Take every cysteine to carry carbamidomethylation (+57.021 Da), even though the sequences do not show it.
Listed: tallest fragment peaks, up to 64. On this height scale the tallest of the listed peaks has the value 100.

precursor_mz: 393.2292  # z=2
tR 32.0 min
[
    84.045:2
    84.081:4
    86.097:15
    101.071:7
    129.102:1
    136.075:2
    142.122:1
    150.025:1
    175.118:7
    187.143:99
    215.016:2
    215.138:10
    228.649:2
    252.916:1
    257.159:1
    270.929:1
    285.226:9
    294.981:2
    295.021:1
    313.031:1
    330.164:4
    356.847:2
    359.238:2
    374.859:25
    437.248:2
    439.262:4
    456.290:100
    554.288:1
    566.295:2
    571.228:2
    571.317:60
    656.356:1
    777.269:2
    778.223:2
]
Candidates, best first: {"TIDPLAR": 0.95}
Mods: none
Elemental formula: C34H60N10O11
Share of listed intensity explained: 80%
Bond coverage: 4 of 6
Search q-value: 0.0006
Measured neutral mass: 784.444 Da
Order not shown by the fragments: T1-I2, L5-A6
Explained peaks: y1 (175.118), y3 (359.238), y4 (456.290), y4 2+ (228.649), y5 (571.317), b2 (215.138), b3 (330.164), y4-NH3 (439.262), y5-NH3 (554.288), a2 (187.143), immonium L/I (86.097)

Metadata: Taxon: Paramecium tetraurelia. The peptides result from digestion with trypsin. Instrument: timsTOF Pro 2.